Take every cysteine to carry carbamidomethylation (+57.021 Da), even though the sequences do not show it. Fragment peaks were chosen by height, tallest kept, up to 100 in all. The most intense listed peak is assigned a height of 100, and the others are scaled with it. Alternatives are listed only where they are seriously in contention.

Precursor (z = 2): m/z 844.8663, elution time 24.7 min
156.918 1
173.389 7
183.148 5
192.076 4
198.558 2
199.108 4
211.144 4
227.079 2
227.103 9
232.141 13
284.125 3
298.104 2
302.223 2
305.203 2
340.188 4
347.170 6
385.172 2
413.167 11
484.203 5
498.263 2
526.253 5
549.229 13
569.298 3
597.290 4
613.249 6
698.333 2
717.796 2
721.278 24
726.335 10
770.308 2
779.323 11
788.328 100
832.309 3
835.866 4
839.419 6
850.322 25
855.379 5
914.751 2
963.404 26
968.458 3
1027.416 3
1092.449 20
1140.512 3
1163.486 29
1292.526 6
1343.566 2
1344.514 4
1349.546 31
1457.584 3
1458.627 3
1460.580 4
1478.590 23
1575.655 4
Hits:
#1 IPEGEAELEGDSDDGR, 99%
Modifications: none
Calculated mass: 1687.7173 Da
Share of listed intensity explained: 90%
Cleavages seen: 12 of 15
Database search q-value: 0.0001
Species: Ferrimicrobium acidiphilum
Neutral mass: 1687.718 Da
Fragment annotation:
232.141: y2
347.170: y3
549.229: y5
721.278: y7
850.322: y8
963.404: y9
1092.449: y10
1163.486: y11
1292.526: y12
1349.546: y13
1478.590: y14
1575.655: y15
788.328: y15^2+
211.144: b2
340.188: b3
526.253: b5
597.290: b6
726.335: b7
839.419: b8
968.458: b9
1140.512: b11
1457.584: b14
832.309: y8-H2O
1460.580: y14-H2O
779.323: y15-H2O^2+
183.148: a2
569.298: a6
698.333: a7
835.866: precursor-H2O^2+
199.108: PE-CO internal
227.103: PE internal
284.125: PEG internal
413.167: PEGE internal
484.203: PEGEA internal
613.249: PEGEAE internal

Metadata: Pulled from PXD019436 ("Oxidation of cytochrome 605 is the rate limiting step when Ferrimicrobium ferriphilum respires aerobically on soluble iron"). The specimen is from Ferrimicrobium acidiphilum DSM 19497. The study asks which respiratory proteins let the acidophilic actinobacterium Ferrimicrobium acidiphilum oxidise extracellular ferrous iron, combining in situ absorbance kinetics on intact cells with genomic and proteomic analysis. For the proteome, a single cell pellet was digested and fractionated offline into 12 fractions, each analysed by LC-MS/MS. The sample: run type: fraction series; strain: DSM 19497; material: cells; fraction: basic reverse phase fraction 08. Digestion enzyme: trypsin. Instrument used: Orbitrap Fusion. Fragmentation used: HCD.